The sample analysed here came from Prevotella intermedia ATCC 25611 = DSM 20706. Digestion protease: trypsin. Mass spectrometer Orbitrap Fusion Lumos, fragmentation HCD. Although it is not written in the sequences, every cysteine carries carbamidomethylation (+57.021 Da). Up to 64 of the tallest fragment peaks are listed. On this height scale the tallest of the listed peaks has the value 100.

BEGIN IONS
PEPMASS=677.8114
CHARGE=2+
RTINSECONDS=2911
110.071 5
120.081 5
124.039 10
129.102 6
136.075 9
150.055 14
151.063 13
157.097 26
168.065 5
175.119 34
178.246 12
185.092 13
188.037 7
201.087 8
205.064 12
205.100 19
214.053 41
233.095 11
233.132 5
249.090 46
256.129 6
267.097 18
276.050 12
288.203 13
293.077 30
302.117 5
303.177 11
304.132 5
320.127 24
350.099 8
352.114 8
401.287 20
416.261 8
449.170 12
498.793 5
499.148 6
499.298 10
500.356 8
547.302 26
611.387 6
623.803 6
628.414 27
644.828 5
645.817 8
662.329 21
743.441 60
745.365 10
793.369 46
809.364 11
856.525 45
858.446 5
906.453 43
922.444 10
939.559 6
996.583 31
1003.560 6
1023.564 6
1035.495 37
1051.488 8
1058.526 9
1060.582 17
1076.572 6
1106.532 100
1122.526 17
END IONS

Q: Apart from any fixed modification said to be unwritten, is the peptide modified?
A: Yes. The peptide carries the following: oxidation on M2.

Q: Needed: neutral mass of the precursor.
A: In daltons, 1353.608, from (m/z − 1.00728) × 2.

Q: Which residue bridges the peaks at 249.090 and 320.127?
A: Measured gap 71.037 versus residue mass 71.037: a match to alanine (A).

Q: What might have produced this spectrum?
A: TM(ox)AELMDMLQR (high)

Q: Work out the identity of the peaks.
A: y1 at 175.119, b2-CH4SO at 185.092, b2 at 249.090, b3-CH4SO at 256.129, b3-H2O at 302.117, y2 at 303.177, b3 at 320.127, y3 at 416.261, b4 at 449.170, y4 at 547.302, p-CH4SO++ at 645.817, y5 at 662.329, y6 at 793.369, y7 at 906.453, y8 at 1035.495, y9 at 1106.532

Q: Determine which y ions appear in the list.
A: y1, y2, y3, y4, y5, y6, y7, y8 and y9.